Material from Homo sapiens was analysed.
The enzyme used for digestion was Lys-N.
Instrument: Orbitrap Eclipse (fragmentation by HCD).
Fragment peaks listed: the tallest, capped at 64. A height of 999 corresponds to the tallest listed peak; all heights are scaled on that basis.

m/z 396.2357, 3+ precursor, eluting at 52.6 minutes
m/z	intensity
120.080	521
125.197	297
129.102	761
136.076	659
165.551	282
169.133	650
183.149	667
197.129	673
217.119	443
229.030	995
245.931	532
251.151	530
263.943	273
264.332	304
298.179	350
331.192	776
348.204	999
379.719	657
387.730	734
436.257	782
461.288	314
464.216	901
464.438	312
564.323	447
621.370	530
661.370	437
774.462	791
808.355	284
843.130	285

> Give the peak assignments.
- b(2)-H2O++, 120.080
- y(2), 217.119
- y(3)-H2O, 298.179
- b(6)++, 331.192
- b(7)++, 387.730
- b(8)++, 436.257
- b(5), 564.323
- b(6), 661.370
- b(7), 774.462

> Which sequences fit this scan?
KQHGIPIPVTP (near certain, 99%)

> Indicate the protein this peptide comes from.
Argininosuccinate synthase (ASS1, P00966), residues 165 to 175.

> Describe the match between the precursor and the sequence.
The calculated m/z comes out at 396.2363, for an error of -1.4 ppm.

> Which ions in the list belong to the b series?
b5, b6, b7 and b8.